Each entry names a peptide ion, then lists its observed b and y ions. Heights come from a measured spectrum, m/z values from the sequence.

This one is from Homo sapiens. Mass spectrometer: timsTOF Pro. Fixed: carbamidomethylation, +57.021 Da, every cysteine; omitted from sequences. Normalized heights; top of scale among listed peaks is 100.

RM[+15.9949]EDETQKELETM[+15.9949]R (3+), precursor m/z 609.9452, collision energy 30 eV
m/z 423.202; relInt 100.00; assignment y3 | m/z 461.737; relInt 88.77; assignment y7²⁺ | m/z 552.245; relInt 15.00; assignment y4 | m/z 582.253; relInt 45.00; assignment b9²⁺ | m/z 665.329; relInt 54.98; assignment y5 |
m/z 794.371; relInt 50.00; assignment y6 | m/z 906.362; relInt 15.00; assignment b7 | m/z 922.466; relInt 62.50; assignment y7

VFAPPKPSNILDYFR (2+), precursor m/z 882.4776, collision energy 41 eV
m/z 318.181; relInt 100.00; assignment b3 | m/z 485.251; relInt 75.00; assignment y3 | m/z 713.362; relInt 82.71; assignment y5 | m/z 1027.521; relInt 51.90; assignment y8 | m/z 1124.573; relInt 96.14; assignment y9 |
m/z 1349.721; relInt 55.76; assignment y11

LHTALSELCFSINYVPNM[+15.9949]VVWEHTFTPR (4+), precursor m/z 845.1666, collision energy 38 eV
m/z 251.150; relInt 44.24; assignment b2 | m/z 373.219; relInt 28.32; assignment y3 | m/z 423.235; relInt 38.94; assignment b4 | m/z 433.243; relInt 47.78; assignment b8²⁺ | m/z 536.319; relInt 9.74; assignment b5 |
m/z 621.336; relInt 50.44; assignment y5 | m/z 623.351; relInt 41.60; assignment b6 | m/z 630.308; relInt 51.32; assignment b11²⁺ | m/z 636.330; relInt 85.84; assignment y10²⁺ | m/z 686.850; relInt 60.16; assignment b12²⁺ |
m/z 752.394; relInt 52.20; assignment b7 | m/z 758.394; relInt 33.62; assignment y6 | m/z 766.869; relInt 25.66; assignment y12²⁺ | m/z 815.396; relInt 100.00; assignment y13²⁺ | m/z 825.403; relInt 62.84; assignment b14²⁺ |
m/z 864.930; relInt 48.68; assignment y14²⁺ | m/z 865.478; relInt 23.89; assignment b8 | m/z 946.462; relInt 58.40; assignment y15²⁺ | m/z 1003.483; relInt 61.08; assignment y16²⁺ | m/z 1025.508; relInt 23.01; assignment b9 |
m/z 1060.025; relInt 45.14; assignment y17²⁺ | m/z 1073.516; relInt 43.36; assignment y8 | m/z 1103.537; relInt 76.12; assignment b19²⁺ | m/z 1103.541; relInt 35.40; assignment y18²⁺ | m/z 1172.577; relInt 38.06; assignment b10 |
m/z 1172.585; relInt 42.48; assignment y9 | m/z 1259.609; relInt 34.52; assignment b11 | m/z 1271.653; relInt 38.06; assignment y10

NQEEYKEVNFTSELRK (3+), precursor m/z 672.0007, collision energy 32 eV
m/z 243.109; relInt 88.82; assignment b2 | m/z 303.214; relInt 45.87; assignment y2 | m/z 372.151; relInt 37.65; assignment b3 | m/z 416.298; relInt 32.35; assignment y3 | m/z 440.748; relInt 37.65; assignment y7²⁺ |
m/z 497.769; relInt 38.82; assignment y8²⁺ | m/z 501.194; relInt 21.77; assignment b4 | m/z 510.735; relInt 52.34; assignment b8²⁺ | m/z 545.341; relInt 30.00; assignment y4 | m/z 547.304; relInt 30.00; assignment y9²⁺ |
m/z 567.757; relInt 48.24; assignment b9²⁺ | m/z 611.825; relInt 15.30; assignment y10²⁺ | m/z 632.373; relInt 100.00; assignment y5 | m/z 664.257; relInt 27.64; assignment b5 | m/z 675.872; relInt 52.93; assignment y11²⁺ |
m/z 733.420; relInt 55.86; assignment y6 | m/z 757.404; relInt 26.46; assignment y12²⁺ | m/z 792.352; relInt 14.71; assignment b6 | m/z 821.925; relInt 44.70; assignment y13²⁺ | m/z 880.489; relInt 50.00; assignment y7 |
m/z 886.447; relInt 47.07; assignment y14²⁺ | m/z 921.395; relInt 28.25; assignment b7 | m/z 950.476; relInt 30.00; assignment y15²⁺ | m/z 994.532; relInt 17.65; assignment y8 | m/z 1020.463; relInt 24.12; assignment b8 |
m/z 1093.600; relInt 37.65; assignment y9 | m/z 1134.506; relInt 27.05; assignment b9 | m/z 1222.643; relInt 7.06; assignment y10

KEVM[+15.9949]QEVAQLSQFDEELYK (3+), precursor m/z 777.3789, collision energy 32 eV
m/z 310.176; relInt 31.47; assignment y2 | m/z 357.213; relInt 32.86; assignment b3 | m/z 381.179; relInt 58.74; assignment b6²⁺ | m/z 423.260; relInt 27.27; assignment y3 | m/z 430.713; relInt 36.35; assignment b7²⁺ |
m/z 466.231; relInt 34.28; assignment b8²⁺ | m/z 504.249; relInt 51.76; assignment b4 | m/z 530.261; relInt 100.00; assignment b9²⁺ | m/z 536.253; relInt 32.18; assignment y8²⁺ | m/z 552.303; relInt 26.56; assignment y4 |
m/z 579.769; relInt 40.55; assignment y9²⁺ | m/z 586.803; relInt 59.42; assignment b10²⁺ | m/z 630.319; relInt 47.56; assignment b11²⁺ | m/z 632.307; relInt 35.67; assignment b5 | m/z 636.311; relInt 48.95; assignment y10²⁺ |
m/z 681.345; relInt 76.22; assignment y5 | m/z 694.348; relInt 21.68; assignment b12²⁺ | m/z 700.341; relInt 39.16; assignment y11²⁺ | m/z 761.350; relInt 32.18; assignment b6 | m/z 767.882; relInt 24.48; assignment b13²⁺ |
m/z 796.372; relInt 48.24; assignment y6 | m/z 860.418; relInt 48.95; assignment b7 | m/z 889.917; relInt 25.88; assignment b15²⁺ | m/z 931.455; relInt 28.66; assignment b8 | m/z 943.441; relInt 60.84; assignment y7 |
m/z 954.438; relInt 9.09; assignment b16²⁺ | m/z 1010.980; relInt 14.69; assignment b17²⁺ | m/z 1059.514; relInt 42.65; assignment b9 | m/z 1071.499; relInt 35.67; assignment y8 | m/z 1092.512; relInt 79.74; assignment b18²⁺ |
m/z 1158.531; relInt 32.18; assignment y9 | m/z 1172.598; relInt 31.47; assignment b10 | m/z 1259.630; relInt 20.28; assignment b11 | m/z 1271.615; relInt 6.99; assignment y10 | m/z 1470.711; relInt 16.78; assignment y12

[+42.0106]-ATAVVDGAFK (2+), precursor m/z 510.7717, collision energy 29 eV
m/z 215.103; relInt 27.56; assignment b2 | m/z 286.140; relInt 40.55; assignment b3 | m/z 294.181; relInt 25.98; assignment y2 | m/z 365.218; relInt 30.71; assignment y3 | m/z 385.208; relInt 26.78; assignment b4 |
m/z 422.240; relInt 19.29; assignment y4 | m/z 537.267; relInt 46.07; assignment y5 | m/z 636.335; relInt 81.49; assignment y6 | m/z 656.325; relInt 26.37; assignment b7 | m/z 735.404; relInt 100.00; assignment y7 |
m/z 806.441; relInt 55.91; assignment y8 | m/z 907.488; relInt 14.56; assignment y9

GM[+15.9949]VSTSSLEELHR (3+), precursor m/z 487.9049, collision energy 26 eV
m/z 425.262; relInt 44.43; assignment y3 | m/z 485.751; relInt 100.00; assignment y8²⁺ | m/z 554.305; relInt 98.63; assignment y4 | m/z 579.791; relInt 91.65; assignment y10²⁺ | m/z 683.347; relInt 40.28; assignment y5 |
m/z 796.431; relInt 45.83; assignment y6 | m/z 883.463; relInt 83.35; assignment y7 | m/z 970.495; relInt 65.28; assignment y8

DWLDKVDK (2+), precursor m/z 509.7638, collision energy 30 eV
m/z 302.114; relInt 49.54; assignment b2 | m/z 361.208; relInt 46.78; assignment y3 | m/z 489.303; relInt 61.47; assignment y4 | m/z 604.330; relInt 100.00; assignment y5 | m/z 717.414; relInt 66.06; assignment y6 |
m/z 757.388; relInt 76.12; assignment b6 | m/z 872.415; relInt 30.27; assignment b7